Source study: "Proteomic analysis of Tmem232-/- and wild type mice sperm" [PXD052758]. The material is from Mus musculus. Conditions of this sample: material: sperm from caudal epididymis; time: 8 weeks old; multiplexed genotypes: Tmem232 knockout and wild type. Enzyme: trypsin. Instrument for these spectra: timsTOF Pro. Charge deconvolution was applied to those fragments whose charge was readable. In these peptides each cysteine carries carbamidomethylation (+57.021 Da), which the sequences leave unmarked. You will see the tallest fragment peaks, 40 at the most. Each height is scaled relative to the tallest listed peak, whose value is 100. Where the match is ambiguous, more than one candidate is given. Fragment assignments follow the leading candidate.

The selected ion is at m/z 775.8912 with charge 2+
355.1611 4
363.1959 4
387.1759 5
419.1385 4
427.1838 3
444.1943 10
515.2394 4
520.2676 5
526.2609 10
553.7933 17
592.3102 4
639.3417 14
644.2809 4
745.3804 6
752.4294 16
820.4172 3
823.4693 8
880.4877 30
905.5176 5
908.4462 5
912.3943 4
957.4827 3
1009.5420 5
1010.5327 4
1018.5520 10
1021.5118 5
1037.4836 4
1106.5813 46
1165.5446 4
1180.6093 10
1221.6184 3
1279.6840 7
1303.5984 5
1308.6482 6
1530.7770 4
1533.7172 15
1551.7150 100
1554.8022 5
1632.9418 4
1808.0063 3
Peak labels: y3 +TSR = 363.1959 | y4 +Y = 526.2609 | y5 +I = 639.3417 | y6 +I = 752.4294 | y7 +A = 823.4693 | y8 +G = 880.4877 | y9 +E = 1009.5420 | y10 +P = 1106.5813 | y10++ = 553.7933 | y11 +D = 1221.6184 | y12 +S = 1308.6482 | b4-H2O = 427.1838 | int PEGA = 355.1611
Ranked matches:
1. ELSDPEGAIIYTSR (0.99)
Modifications: none
Chemical formula: C67H107N17O25
Error: +3.5 ppm
Organism: Mus musculus
Precursor neutral mass: 1549.768 Da
Order not fixed by the main ion series: E1-L2, T12-R14